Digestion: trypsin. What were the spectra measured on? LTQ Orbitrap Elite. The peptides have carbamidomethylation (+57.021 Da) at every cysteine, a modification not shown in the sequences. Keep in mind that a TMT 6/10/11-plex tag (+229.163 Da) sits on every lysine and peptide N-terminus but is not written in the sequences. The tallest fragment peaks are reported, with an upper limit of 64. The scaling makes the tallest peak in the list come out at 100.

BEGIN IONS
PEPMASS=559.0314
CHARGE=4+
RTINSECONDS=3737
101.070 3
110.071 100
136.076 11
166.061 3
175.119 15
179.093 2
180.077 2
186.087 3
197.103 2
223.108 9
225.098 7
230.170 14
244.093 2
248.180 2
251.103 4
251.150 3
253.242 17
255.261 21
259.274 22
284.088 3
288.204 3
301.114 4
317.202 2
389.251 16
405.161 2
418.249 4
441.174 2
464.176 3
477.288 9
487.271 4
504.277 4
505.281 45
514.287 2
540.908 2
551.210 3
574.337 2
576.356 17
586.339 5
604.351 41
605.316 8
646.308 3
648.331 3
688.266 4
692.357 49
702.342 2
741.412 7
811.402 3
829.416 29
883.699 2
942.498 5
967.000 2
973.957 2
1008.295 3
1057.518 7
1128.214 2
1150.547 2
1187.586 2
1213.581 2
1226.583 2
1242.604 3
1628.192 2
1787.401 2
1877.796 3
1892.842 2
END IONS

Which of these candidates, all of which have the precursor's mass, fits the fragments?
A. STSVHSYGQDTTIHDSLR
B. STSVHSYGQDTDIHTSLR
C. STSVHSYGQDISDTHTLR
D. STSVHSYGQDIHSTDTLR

Best fit: D

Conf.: very strong
Assignments: Q immonium = 101.070, H immonium = 110.071, Y immonium = 136.076, y1 = 175.119, GQ internal = 186.087, HS-28 internal = 197.103, SY-28 internal = 223.108, HS internal = 225.098, cleaved tag = 230.170, QD internal = 244.093, SY internal = 251.103, IH internal = 251.150, y2 = 288.204, GQD internal = 301.114, b1 = 317.202, y3 = 389.251, STDT internal = 405.161, b2 = 418.249, HSTD internal = 441.174, YGQD internal = 464.176, a3 = 477.288, b3-18 = 487.271, y4 = 504.277, b3 = 505.281, a4 = 576.356, b4-18 = 586.339, b4 = 604.351, b10(2+) = 646.308, y6 = 692.357, b5 = 741.412, y7-18 = 811.402, y7 = 829.416, y8 = 942.498, y9 = 1057.518, y11 = 1242.604